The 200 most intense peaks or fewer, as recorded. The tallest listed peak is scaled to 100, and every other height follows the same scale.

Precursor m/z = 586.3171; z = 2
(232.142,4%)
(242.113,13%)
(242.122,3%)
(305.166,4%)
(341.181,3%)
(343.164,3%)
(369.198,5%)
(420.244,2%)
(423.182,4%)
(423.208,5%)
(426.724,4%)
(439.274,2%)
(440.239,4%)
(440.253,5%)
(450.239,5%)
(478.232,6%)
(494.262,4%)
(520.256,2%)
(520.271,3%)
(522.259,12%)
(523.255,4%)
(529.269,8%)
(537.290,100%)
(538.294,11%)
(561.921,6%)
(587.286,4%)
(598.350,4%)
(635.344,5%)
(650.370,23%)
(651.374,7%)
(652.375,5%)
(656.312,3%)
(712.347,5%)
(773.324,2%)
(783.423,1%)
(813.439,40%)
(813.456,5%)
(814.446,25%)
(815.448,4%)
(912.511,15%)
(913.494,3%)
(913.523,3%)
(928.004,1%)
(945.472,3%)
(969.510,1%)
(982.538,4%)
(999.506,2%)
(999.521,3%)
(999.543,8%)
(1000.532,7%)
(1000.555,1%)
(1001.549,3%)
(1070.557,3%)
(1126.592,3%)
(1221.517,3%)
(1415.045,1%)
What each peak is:
232.142  y2 +GR
369.198  y3 +H
440.239  y4 +A
537.290  y5 +P
650.370  y6 +I
813.439  y7 +Y
912.511  y8 +V
999.543  y9 +S
522.259  b5
635.344  b6 +I
423.208  y4-NH3
520.271  y5-NH3
242.113  b3-H2O
341.181  b4-H2O
494.262  a5
538.294  y5 M+1
651.374  y6 M+1
652.375  y6 M+2
814.446  y7 M+1
815.448  y7 M+2
1000.555  y9 M+1
Proposed sequence: TASVYIPAHGR [0.99]
PTMs: none | Molecular formula: C52H82N16O15 | Monoisotopic mass: 1170.6146 Da | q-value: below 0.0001 | Taxon: Homo sapiens | Cleavage: one end was not made by the enzyme | Residues whose order the peaks leave open: T1-A2, G10-R11

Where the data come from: The sample under study is from Homo sapiens. Recorded for this sample: material: cerebral cortex; clinical group: chronic traumatic encephalopathy; extract: sarkosyl-insoluble fraction. The protease used was trypsin. The peptides were measured on timsTOF Pro.